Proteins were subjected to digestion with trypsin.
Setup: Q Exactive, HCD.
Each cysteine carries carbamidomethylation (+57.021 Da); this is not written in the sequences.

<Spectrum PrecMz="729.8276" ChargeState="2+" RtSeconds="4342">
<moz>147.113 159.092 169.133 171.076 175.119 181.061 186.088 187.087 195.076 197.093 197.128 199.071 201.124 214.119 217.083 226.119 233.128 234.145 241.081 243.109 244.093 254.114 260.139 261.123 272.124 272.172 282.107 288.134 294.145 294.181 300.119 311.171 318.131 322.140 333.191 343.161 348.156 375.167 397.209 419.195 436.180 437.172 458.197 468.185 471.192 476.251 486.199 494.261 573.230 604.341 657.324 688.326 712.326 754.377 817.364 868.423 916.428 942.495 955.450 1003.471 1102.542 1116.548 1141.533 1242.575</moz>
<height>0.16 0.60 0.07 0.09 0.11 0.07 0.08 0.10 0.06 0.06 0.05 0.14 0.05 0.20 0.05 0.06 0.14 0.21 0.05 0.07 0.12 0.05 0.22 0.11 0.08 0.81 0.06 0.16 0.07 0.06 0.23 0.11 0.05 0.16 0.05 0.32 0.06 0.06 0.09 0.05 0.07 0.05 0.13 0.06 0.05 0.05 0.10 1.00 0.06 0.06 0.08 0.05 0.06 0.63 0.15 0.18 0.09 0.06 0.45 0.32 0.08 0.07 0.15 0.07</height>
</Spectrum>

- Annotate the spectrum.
  147.11 is y1; 159.09 is imm. W; 199.07 is b2-18; 217.08 is b2; 233.13 is int. PY-28; 234.15 is y2; 260.14 is int. TW-28; 261.12 is int. PY; 288.13 is int. TW; 300.12 is b3-18; 318.13 is b3; 348.16 is int. PYS; 375.17 is int. STW; 397.21 is y3; 476.25 is y4-18; 486.20 is b4-18; 494.26 is y4; 573.23 is b5-18; 657.32 is y5; 754.38 is y6; 868.42 is y7; 955.45 is y8; 1141.53 is y9; 1242.58 is y10

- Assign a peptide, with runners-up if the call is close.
  ESTWSNPYPYSK
Est. probability: 99%

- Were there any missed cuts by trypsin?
  No.

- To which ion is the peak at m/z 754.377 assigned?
  The peak at m/z 754.377 comes from y6, that is, the last 6 residues (PYPYSK), charge 1+.